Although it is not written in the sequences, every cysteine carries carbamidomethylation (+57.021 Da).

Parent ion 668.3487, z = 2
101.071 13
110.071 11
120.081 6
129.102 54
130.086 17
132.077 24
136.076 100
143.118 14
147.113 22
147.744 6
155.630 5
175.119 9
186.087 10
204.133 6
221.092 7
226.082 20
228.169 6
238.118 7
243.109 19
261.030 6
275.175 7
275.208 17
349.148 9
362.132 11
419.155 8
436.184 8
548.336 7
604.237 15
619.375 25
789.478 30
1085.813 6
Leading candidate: [Gln->pyro-Glu]-QSYGQGIASSVKK (prob. 99%)
Modifications: cyclisation to pyroglutamate on the N-terminus
Formula: C58H94N16O20
Calculated mass: 1334.6830 Da
Bonds covered: 8 of 12
Protein: ABC-type transporter, periplasmic component: HAAT family (livK1, Q0K8G3)
Residues: 173-185
Protein's organism: Cupriavidus necator
Peak assignments: 147.11 -> y(1), 275.21 -> y(2), 548.34 -> y(5), 619.38 -> y(6), 789.48 -> y(8), 362.13 -> b(3), 419.16 -> b(4), 604.24 -> b(6), 129.10 -> y(1)-H2O, 130.09 -> y(1)-NH3, 186.09 -> internal GQ, 221.09 -> internal YG, 228.17 -> internal VK, 243.11 -> internal GQG, 349.15 -> internal YGQ, 436.18 -> internal SYGQ, 101.07 -> Imm-Q, 136.08 -> Imm-Y

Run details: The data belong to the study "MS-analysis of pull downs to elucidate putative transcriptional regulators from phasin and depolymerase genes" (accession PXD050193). Source species: Cupriavidus necator H16. Conditions of this sample: strain: Re2058/pCB113 (derived from H16); material: promoter pull-down eluate from crude protein extract; medium: mineral salts medium with canola oil and urea; treatment: promoter DNA pull-down. The proteins underwent trypsin digestion. The instrument used was Q Exactive HF. Fragment m/z values are singly charged equivalents where a charge could be assigned, and as recorded otherwise.